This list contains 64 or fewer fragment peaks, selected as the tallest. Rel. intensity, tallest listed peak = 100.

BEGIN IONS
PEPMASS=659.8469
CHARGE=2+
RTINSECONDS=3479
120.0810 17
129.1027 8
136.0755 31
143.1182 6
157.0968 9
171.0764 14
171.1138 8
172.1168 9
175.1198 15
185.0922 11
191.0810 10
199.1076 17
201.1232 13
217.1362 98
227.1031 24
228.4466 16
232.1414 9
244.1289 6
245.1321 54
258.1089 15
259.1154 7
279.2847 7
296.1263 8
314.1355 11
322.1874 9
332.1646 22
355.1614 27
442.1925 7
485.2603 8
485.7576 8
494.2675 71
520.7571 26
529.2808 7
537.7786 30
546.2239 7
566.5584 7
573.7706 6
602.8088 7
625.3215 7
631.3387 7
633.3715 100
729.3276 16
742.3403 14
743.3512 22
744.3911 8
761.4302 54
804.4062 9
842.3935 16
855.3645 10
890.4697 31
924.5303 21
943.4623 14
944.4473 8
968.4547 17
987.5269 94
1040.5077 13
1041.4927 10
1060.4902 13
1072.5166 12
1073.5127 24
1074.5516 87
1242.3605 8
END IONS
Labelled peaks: {"175.1198": "y1 +R", "322.1874": "y2 +F", "633.3715": "y5 +PTI", "761.4302": "y6 +Q", "890.4697": "y7 +E", "987.5269": "y8 +P", "494.2675": "y8++", "1074.5516": "y9 +S", "537.7786": "y9++", "245.1321": "b2 +ML", "332.1646": "b3 +S", "485.2603": "y8-H2O++", "485.7576": "y8-NH3++", "217.1362": "a2", "157.0968": "internal SP-CO", "171.1138": "internal PT-CO", "185.0922": "internal SP", "199.1076": "internal PT", "201.1232": "internal LS", "227.1031": "internal PE", "258.1089": "internal EQ", "296.1263": "internal SPE-H2O", "314.1355": "internal SPE", "355.1614": "internal PEQ", "442.1925": "internal SPEQ", "120.0810": "immonium F"}
Proposed peptides: {"MLSPEQPTIFR": "99%"}
PTMs: none | Monoisotopic mass: 1317.6751 Da | Error: +3.1 ppm | Cleavages seen: 7 of 10 | Specificity: one end was not made by the enzyme

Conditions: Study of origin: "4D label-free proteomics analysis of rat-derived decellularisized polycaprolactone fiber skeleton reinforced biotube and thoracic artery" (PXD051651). The biological source of the sample is Rattus norvegicus. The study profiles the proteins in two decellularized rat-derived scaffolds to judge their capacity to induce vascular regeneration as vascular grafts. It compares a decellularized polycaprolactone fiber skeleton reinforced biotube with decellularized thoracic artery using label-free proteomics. Protein digestion was performed with trypsin. The mass spectrometer used was Orbitrap Fusion, with HCD as the fragmentation method.